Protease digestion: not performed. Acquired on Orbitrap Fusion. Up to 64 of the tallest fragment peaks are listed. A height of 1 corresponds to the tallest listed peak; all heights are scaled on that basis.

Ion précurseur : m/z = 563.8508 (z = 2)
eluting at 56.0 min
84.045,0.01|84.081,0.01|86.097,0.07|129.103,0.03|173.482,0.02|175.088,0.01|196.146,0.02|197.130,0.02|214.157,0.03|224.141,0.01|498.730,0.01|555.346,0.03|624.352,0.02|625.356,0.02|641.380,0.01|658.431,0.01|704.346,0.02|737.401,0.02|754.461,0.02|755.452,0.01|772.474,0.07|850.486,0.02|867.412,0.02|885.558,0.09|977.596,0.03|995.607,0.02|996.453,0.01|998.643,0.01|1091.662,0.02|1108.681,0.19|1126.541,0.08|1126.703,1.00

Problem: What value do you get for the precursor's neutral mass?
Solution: Take the m/z, subtract 1.00728, multiply what remains by 2, and you get 1125.687 Da.

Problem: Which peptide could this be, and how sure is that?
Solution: QLLNERIKL, 99%

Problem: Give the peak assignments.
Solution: imm. E-18 (84.05); imm. K-17 (84.08); imm. L/I (86.10); a2 (214.16); b2-18 (224.14); precursor-17(2+) (555.35); y5 (658.43); b6-17 (737.40); y6-18 (754.46); y6-17 (755.45); y6 (772.47); b7-17 (850.49); y7 (885.56); b8-18 (977.60); b8 (995.61); y8 (998.64); precursor (1126.70)

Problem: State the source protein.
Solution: Structural maintenance of chromosomes protein 3 (SMC3, Q9UQE7), residues 813 to 821.

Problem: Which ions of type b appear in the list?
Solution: b8.